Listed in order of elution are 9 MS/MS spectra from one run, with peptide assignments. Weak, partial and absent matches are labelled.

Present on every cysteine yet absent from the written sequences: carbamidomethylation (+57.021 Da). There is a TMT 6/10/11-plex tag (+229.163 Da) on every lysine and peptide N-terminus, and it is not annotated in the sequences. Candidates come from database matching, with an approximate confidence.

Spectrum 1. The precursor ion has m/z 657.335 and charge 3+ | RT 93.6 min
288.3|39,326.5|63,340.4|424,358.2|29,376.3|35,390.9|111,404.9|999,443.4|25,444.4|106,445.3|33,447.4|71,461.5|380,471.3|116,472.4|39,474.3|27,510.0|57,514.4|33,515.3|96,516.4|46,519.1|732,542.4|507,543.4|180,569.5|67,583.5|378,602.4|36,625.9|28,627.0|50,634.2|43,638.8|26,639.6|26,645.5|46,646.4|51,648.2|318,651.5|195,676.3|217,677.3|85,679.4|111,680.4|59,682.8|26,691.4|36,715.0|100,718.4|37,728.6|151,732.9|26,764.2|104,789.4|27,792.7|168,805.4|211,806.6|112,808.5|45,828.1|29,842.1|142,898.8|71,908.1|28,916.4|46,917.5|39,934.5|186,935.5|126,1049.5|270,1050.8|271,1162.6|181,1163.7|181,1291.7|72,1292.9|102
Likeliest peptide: not identified

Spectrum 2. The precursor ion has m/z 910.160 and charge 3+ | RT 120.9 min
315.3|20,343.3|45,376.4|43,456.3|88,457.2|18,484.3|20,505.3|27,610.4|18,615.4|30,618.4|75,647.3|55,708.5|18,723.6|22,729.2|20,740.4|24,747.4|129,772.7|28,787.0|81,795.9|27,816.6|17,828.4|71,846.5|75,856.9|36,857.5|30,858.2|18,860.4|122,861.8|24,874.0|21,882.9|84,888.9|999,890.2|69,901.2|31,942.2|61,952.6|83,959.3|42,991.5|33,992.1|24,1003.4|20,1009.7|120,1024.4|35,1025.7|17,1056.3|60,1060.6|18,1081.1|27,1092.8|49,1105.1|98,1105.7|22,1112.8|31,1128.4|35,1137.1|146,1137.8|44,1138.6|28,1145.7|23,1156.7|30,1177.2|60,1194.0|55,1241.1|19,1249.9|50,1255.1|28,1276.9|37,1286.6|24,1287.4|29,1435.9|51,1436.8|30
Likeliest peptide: IIPGLTGAPAEADHM(+15.99)YVELEK, probability 99%
Ion assignments:
y(1)	376.4
y(3)	618.4
y(4)	747.4
y(5)	846.5
y(6)	1009.7
y(7)	1156.7
y(8) 2+	647.3
y(10) 2+	740.4
y(13) 2+	888.9
y(19) 2+	1137.1
b(1)	343.3
b(2)	456.3
b(4)	610.4
b(5)	723.6
b(8)	952.6
b(11)	1249.9
b(13)	1435.9
b(14) 2+	787.0
b(15) 2+	860.4
b(16) 2+	942.2
b(18) 2+	1056.3
b(19) 2+	1112.8
b(20) 2+	1177.2
y(5)-H2O	828.4
a(1)	315.3
b(2) 13C	457.2
b(13) 13C	1436.8

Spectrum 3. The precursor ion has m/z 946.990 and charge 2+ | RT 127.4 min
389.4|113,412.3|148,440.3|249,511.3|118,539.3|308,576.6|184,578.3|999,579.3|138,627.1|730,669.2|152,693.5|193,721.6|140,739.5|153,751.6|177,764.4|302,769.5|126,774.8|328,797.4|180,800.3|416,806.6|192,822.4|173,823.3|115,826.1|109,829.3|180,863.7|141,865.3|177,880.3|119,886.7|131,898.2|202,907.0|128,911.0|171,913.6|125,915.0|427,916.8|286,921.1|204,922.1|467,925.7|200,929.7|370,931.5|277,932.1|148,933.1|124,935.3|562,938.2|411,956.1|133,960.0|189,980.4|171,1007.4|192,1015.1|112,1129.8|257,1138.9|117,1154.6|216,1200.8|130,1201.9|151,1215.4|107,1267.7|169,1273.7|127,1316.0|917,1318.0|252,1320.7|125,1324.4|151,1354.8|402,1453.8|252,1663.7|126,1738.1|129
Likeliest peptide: PLVSIFNEADGSCVR, probability 99%
Ion assignments:
y(5)	578.3
y(6)	693.5
y(7)	764.4
y(9)	1007.4
y(10)	1154.6
y(11)	1267.7
y(12)	1354.8
y(13)	1453.8
b(2)	440.3
b(3)	539.3
b(5)	739.5
b(6)	886.7
b(8)	1129.8
b(9)	1200.8
b(10)	1316.0
b(5)-H2O	721.6
a(2)	412.3
a(3)	511.3
parent-H2O 2+	938.2
y(5) 13C	579.3

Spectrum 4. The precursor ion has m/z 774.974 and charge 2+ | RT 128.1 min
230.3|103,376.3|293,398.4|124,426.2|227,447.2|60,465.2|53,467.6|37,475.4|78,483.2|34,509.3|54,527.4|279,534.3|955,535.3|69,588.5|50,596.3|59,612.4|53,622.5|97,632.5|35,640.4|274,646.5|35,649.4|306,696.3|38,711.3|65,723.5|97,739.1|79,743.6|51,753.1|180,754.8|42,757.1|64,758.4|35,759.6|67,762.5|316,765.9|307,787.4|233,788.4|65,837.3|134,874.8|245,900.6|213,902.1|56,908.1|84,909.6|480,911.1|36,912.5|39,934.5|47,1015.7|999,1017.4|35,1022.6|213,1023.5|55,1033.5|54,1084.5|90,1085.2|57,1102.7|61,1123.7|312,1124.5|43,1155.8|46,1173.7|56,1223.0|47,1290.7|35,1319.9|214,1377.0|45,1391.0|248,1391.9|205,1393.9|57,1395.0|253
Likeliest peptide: PVTLFLDSAK, probability 99%
Ion assignments:
y(1)	376.3
y(2)	447.2
y(3)	534.3
y(4)	649.4
y(5)	762.5
y(6)	909.6
y(7)	1022.6
y(8)	1123.7
b(2)	426.2
b(3)	527.4
b(4)	640.4
b(5)	787.4
b(6)	900.6
b(7)	1015.7
b(8)	1102.7
b(9)	1173.7
b(3)-H2O	509.3
b(4)-H2O	622.5
b(9)-H2O	1155.8
a(2)	398.4
a(5)	759.6
parent-H2O 2+	765.9
y(3) 13C	535.3
b(5) 13C	788.4
y(7) 13C	1023.5

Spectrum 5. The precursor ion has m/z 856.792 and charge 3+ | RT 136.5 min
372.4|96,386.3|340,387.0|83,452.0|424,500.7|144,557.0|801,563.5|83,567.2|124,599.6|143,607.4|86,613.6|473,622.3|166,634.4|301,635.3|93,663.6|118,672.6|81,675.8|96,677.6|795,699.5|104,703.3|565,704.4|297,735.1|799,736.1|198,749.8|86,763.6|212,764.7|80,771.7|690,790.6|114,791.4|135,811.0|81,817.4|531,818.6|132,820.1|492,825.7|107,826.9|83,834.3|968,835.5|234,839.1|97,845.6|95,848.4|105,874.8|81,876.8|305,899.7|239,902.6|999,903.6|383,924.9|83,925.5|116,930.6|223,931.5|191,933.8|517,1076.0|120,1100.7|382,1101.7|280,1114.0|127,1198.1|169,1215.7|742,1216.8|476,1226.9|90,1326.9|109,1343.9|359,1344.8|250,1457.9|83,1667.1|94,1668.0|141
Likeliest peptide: IGYAHMPLLQN(+0.98)GLLNPCGTLR, probability 98%
Ion assignments:
y(6)	703.3
y(7)	817.4
y(8)	930.6
y(10)	1100.7
y(11)	1215.7
y(12)	1343.9
y(12) 2+	672.6
y(15)	1667.1
y(15) 2+	834.3
y(16) 2+	899.7
y(20) 2+	1114.0
b(3)	563.5
b(4)	634.4
b(5)	771.7
b(5) 2+	386.3
b(6)	902.6
b(6) 2+	452.0
b(7) 2+	500.7
b(8) 2+	557.0
b(9) 2+	613.6
b(10) 2+	677.6
b(11) 2+	735.1
b(12) 2+	763.6
b(13) 2+	820.1
b(14) 2+	876.8
b(15) 2+	933.8
y(11)-H2O 2+	599.6
b(13)-H2O 2+	811.0
a(2) or y(3)-NH3	372.4
y(12)-H2O 2+ or y(18)-H2O 3+	663.6
b(4) 13C	635.3
y(6) 13C	704.4
y(7) 13C	818.6
b(6) 13C	903.6
y(10) 13C	1101.7
y(11) 13C	1216.8
y(12) 13C	1344.8

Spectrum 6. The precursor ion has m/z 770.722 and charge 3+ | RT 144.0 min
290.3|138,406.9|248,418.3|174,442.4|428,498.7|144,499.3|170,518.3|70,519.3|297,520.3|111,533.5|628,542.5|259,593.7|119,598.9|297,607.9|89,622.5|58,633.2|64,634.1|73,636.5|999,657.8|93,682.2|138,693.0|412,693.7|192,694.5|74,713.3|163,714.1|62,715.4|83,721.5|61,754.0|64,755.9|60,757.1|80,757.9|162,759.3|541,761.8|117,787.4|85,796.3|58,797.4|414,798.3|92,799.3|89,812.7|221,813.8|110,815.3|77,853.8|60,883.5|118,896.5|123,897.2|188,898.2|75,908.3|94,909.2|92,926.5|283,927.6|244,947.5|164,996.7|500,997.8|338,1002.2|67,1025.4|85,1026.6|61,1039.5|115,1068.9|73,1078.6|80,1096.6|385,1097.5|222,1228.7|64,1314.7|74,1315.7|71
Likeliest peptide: ASPN(+0.98)IVAISMGLEDYTQDR, probability 85%; none of these, probability 15%
Ion assignments:
y(2)	290.3
y(3)	418.3
y(4)	519.3
y(6)	797.4
y(7)	926.5
y(8)	1039.5
y(9)	1096.6
y(11)	1314.7
y(11) 2+	657.8
b(6)	812.7
b(6) 2+	406.9
b(7)	883.5
b(7) 2+	442.4
b(8)	996.7
b(9) 2+	542.5
b(10) 2+	607.9
b(11) 2+	636.5
b(12) 2+	693.0
b(13) 2+	757.9
b(14) 2+	815.3
b(15) 2+	896.5
b(16) 2+	947.5
b(18) 2+	1068.9
y(9)-H2O	1078.6
b(9)-H2O 2+	533.5
b(10)-H2O 2+	598.9
b(17)-H2O 2+	1002.2
y(4) 13C	520.3
y(6) 13C	798.3
b(6) 13C	813.8
b(8) 13C	997.8
y(9) 13C	1097.5
y(11) 13C	1315.7

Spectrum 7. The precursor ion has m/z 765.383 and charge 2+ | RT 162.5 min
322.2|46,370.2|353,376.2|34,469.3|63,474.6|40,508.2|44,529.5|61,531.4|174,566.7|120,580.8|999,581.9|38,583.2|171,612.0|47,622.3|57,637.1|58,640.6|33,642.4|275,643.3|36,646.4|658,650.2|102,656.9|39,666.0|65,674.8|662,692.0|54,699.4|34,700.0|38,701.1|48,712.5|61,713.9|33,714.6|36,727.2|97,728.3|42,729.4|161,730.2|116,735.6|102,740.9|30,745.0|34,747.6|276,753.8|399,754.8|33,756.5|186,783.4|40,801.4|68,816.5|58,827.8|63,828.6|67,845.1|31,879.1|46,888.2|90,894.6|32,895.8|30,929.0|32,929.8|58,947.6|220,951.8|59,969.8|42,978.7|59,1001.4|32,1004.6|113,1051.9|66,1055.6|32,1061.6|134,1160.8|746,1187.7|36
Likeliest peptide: LDALSSMGGVMGY, probability 99%
Ion assignments:
y(3)	370.2
y(4)	469.3
y(6)	583.2
y(8)	801.4
y(9)	888.2
y(10)	1001.4
y(12)	1187.7
b(3)	529.5
b(4)	642.4
b(5)	729.4
b(6)	816.5
b(7)	947.6
b(8)	1004.6
b(9)	1061.6
b(10)	1160.8
y(5)-H2O	508.2
y(8)-H2O	783.4
parent-H2O 2+	756.5
b(4) 13C	643.3

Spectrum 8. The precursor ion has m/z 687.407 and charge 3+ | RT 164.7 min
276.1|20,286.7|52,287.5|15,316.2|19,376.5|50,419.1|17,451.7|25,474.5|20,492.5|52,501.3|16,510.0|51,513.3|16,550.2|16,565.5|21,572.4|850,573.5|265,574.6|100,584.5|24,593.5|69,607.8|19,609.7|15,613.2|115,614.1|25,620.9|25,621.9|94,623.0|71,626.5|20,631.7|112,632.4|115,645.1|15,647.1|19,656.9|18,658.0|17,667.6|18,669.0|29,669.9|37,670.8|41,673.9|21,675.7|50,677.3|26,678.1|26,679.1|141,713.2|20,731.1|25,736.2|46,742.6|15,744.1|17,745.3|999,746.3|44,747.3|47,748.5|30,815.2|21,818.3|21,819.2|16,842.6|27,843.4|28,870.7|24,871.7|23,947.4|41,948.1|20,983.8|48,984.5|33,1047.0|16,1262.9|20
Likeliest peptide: LTW(+3.99)LAEAEDLLPVK, probability 35%; none of these, probability 65%
Ion assignments:
y(3)	572.4
y(3) 2+	286.7
y(9) 2+	621.9
b(4)	747.3
b(5)	818.3
b(6)	947.4
b(7) 2+	510.0
b(9) 2+	631.7
b(11) 2+	745.3
y(9)-H2O 2+ or y(9)-NH3 2+	613.2
y(3) 13C	573.5

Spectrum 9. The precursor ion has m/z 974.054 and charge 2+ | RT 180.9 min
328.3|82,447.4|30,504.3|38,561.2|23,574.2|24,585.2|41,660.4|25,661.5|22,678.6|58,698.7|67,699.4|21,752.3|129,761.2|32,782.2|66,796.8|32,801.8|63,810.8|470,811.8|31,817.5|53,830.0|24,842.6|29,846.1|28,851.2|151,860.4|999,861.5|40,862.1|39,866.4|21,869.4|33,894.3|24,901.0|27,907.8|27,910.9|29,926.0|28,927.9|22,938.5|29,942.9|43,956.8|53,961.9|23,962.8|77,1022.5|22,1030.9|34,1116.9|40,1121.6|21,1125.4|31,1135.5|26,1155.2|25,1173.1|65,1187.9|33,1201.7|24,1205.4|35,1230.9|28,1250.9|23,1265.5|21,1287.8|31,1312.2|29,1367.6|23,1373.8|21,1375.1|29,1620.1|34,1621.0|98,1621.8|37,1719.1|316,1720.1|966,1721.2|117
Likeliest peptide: LLEIGGGTGGTTSFVVPL, probability 85%; none of these, probability 15%
Ion assignments:
y(3)	328.3
b(4)	698.7
b(13)	1373.8
b(15)	1620.1
b(16)	1719.1

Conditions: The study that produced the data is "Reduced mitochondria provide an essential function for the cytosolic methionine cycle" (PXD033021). The sample derives from Paratrimastix pyriformis. Recorded for this sample: material: cells; tmt channels: differential centrifugation subcellular fractions (LOPIT). Digestion was done with trypsin. The fragmentation method was CID, and the measurements were made on Orbitrap Fusion. Fragments were measured at unit resolution, so match them within 0.5 m/z.